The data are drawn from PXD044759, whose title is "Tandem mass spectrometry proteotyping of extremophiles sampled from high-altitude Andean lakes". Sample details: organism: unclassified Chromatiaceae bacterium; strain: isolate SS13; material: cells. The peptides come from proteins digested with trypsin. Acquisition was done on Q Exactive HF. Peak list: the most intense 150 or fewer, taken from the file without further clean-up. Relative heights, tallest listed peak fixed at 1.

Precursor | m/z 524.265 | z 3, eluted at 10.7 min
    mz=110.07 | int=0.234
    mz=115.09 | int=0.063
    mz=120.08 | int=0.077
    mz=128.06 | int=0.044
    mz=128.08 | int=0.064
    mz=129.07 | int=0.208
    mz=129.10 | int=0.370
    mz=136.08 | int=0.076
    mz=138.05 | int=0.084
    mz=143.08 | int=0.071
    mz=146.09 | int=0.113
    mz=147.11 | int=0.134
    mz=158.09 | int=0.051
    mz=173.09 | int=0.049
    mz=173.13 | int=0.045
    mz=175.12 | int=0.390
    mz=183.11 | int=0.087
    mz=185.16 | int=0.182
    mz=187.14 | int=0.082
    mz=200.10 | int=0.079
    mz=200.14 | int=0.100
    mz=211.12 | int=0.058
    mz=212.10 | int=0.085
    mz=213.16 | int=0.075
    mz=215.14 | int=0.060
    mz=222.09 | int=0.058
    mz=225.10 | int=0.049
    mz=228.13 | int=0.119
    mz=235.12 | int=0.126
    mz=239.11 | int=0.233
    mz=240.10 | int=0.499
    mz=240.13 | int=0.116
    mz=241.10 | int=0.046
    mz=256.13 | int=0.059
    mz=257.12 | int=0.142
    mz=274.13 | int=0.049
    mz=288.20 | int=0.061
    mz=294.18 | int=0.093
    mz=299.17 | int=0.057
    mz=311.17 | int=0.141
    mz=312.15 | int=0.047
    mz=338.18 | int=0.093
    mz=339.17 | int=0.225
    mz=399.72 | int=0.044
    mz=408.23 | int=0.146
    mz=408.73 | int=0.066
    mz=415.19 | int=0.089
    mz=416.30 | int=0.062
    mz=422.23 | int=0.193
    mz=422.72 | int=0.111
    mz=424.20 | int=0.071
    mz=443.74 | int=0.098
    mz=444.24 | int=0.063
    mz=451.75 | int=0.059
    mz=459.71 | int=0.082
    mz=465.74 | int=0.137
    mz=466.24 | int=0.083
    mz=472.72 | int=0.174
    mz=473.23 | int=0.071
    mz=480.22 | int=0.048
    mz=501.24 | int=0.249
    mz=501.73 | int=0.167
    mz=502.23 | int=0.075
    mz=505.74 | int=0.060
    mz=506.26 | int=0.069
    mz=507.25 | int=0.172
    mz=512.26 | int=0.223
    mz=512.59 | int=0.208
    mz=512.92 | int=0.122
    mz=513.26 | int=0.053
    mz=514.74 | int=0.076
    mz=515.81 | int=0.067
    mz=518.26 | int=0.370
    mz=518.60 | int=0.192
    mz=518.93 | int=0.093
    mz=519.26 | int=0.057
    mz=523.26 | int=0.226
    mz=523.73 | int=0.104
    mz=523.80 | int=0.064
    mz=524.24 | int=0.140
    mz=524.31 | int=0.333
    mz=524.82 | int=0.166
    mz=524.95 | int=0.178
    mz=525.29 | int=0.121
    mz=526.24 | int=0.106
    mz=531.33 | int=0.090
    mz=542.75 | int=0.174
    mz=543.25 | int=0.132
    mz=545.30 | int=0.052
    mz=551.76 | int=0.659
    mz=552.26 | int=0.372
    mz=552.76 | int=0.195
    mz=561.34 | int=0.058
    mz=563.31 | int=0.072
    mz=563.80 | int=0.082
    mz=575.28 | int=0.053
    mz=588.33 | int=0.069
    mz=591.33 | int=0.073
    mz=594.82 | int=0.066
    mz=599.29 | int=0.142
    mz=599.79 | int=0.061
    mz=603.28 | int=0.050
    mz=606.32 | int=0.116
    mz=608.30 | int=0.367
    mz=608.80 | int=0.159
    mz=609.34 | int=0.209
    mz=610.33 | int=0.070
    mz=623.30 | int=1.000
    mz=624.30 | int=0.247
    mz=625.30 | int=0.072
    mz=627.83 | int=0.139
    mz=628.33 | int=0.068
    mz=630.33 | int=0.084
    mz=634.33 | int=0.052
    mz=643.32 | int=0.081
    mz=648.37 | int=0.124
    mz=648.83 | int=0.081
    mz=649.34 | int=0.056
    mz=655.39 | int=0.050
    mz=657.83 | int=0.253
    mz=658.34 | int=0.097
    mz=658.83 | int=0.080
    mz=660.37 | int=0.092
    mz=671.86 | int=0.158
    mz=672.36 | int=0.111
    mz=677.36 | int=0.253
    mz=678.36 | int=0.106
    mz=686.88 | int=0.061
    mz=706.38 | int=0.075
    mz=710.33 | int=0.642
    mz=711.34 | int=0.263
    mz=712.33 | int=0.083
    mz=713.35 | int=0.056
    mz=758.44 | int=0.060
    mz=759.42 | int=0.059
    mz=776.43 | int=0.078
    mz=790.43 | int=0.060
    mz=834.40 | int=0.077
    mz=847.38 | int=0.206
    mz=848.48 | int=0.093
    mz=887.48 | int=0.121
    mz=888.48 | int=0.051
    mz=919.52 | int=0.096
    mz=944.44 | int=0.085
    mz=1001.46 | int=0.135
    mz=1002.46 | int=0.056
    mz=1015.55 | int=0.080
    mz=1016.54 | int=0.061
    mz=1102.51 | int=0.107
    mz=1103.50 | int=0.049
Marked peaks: y5 623.30, y10++ 551.76, y6 710.33, b2-NH3 240.10, y1 175.12, y10++ M+1 552.26, p-H2O+++ 518.26, y11++ 608.30, y6 M+1 711.34, y12++ 657.83, y9++ 501.24, y5 M+1 624.30, imm. H 110.07, b2-H2O 239.11, b3-NH3 339.17, b6-H2O 609.34, y7 847.38, y10++ M+2 552.76, b8-H2O++ 422.23, p-H2O+++ M+1 518.60, int. VI-CO 185.16, y8++ 472.72, y10-H2O++ 542.75, y11++ M+1 608.80, b2 257.12, y11-H2O++ 599.29, b9-H2O++ 465.74, y9 1001.46, y10-H2O++ M+1 543.25, int. PH 235.12, int. QV 228.13, y10 1102.51, y4 526.24, int. QV-CO 200.14, y12++ M+1 658.34, y2 338.18, p-H2O+++ M+2 518.93, y7-H2O++ 415.19, y8 944.44, b9-H2O++ M+1 466.24, int. IT-CO 187.14, y12-H2O++ 648.83, imm. Y 136.08, int. VI 213.16, y5 M+2 625.30, y7++ 424.20, y8++ M+1 473.23, y11-H2O++ M+1 599.79, int. IT 215.14, int. TGP 256.13, p-H2O+++ M+3 519.26, y13-NH3++ 713.35, y9 M+1 1002.46, y1-NH3 158.09, int. HS 225.10, y5++ 312.15, b2-NH3 M+1 241.10
Interpretation: QQVITGPHSPGMYR
ID confidence: 99%
Backbone bonds with an ion: 11 of 13; Stretches of unproven order: G11-M12